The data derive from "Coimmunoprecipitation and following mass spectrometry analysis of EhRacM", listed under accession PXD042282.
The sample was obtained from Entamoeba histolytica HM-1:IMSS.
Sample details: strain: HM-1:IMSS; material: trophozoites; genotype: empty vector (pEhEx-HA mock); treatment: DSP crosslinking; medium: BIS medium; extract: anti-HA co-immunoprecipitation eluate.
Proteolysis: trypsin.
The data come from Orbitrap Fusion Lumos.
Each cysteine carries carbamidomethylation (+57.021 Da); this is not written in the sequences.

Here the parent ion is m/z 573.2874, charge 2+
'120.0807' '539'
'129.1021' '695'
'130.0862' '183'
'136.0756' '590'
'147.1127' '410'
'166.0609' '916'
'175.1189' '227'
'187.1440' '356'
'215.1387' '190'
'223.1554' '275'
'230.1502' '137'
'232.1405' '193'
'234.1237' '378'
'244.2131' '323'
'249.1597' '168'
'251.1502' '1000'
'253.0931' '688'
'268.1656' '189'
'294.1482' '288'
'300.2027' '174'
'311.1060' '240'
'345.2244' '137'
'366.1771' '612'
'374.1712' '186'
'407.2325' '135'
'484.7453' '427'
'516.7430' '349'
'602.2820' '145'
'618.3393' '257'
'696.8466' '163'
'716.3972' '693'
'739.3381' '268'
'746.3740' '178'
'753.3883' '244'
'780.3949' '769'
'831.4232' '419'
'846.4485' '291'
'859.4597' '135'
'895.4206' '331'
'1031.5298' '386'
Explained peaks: 147.1127 y1 +K | 294.1482 y2 +M(ox) | 407.2325 y3 +L | 780.3949 y6 +PEF | 895.4206 y7 +D | 516.7430 y8 2+ +H | 251.1502 b2 +IH | 366.1771 b3 +D | 739.3381 b6 +PEF | 129.1021 y1-H2O | 130.0862 y1-NH3 | 230.1502 y2-CH4SO | 716.3972 y6-CH4SO | 831.4232 y7-CH4SO | 484.7453 y8-CH4SO 2+ | 223.1554 a2 | 374.1712 internal PEF | 120.0807 imm(F)
Sequences that fit: {"IHDPEFLM(ox)K": "firm"}
Modified residues: oxidation on M8 | Cleavages seen: 6 of 8 | From protein: aspartate--tRNA ligase (EHI_175050, C4LZN0) | Observed mass: 1144.560 Da